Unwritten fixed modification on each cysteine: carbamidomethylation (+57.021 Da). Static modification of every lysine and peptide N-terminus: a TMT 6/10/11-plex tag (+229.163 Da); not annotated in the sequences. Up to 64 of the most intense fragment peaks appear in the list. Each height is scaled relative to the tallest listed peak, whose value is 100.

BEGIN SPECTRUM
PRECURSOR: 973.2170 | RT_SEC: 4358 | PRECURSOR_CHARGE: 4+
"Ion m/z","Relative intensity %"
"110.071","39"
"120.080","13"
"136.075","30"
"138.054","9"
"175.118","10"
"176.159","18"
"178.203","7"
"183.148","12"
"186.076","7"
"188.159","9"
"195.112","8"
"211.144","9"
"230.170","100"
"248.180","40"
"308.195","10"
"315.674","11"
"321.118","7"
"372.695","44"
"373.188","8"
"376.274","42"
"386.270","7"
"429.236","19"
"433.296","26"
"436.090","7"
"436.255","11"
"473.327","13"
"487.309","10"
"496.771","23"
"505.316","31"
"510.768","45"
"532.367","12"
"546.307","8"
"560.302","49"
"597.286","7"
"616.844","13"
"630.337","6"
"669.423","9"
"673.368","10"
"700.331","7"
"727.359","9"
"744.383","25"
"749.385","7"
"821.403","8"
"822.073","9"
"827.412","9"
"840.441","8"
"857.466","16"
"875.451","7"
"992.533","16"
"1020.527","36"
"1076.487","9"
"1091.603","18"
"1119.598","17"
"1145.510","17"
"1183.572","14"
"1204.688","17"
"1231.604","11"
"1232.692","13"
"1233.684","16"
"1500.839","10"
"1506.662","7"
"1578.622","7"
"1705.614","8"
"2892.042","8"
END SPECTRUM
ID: RENDLYVLPPLQEEEKHS[+79.9663]S[+79.9663]EEEDEK
Certainty: fairly confident
Competing matches: n/a
Modified residues: phosphorylation on S18 and phosphorylation on S19
Elemental formula: C153[13C]12H262N37[15N]3O63P2
Calculated monoisotopic mass: 3888.8316 Da
Mass error: +1.9 ppm
Neutral mass: 3888.839 Da
Order not fixed by the main ion series: E2-D4, P9-E21, E22-D23
Matched peaks: 230.170: intact tag, 560.302: b7++, 510.768: b6++, 372.695: b4++, 376.274: y1, 110.071: immonium H, 1020.527: b6, 505.316: y2, 136.075: immonium Y, 744.383: b4, 429.236: b5++, 1091.603: a7, 1119.598: b7, 1204.688: a8, 992.533: a6, 857.466: b5, 1233.684: b8 M+1, 1232.692: b8, 616.844: b8++, 183.148: internal-LP-CO, 436.255: internal-PPLQ, 308.195: internal-LPP, 487.309: y2-H2O, 1076.487: y7-H3PO4, 727.359: b4-NH3, 211.144: internal-LP, 195.112: internal-PP, 840.441: b5-NH3, 386.270: b1, 597.286: internal-PLQEE, 749.385: y4

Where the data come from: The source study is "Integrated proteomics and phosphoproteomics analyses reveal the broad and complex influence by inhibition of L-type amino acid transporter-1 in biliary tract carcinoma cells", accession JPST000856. The sample was sourced from Homo sapiens. Experimental condition: strain: KKU-213; material: biliary tract cancer cells; extract: IMAC phosphopeptide enrichment. Digestion: trypsin. Source instrument: Q Exactive.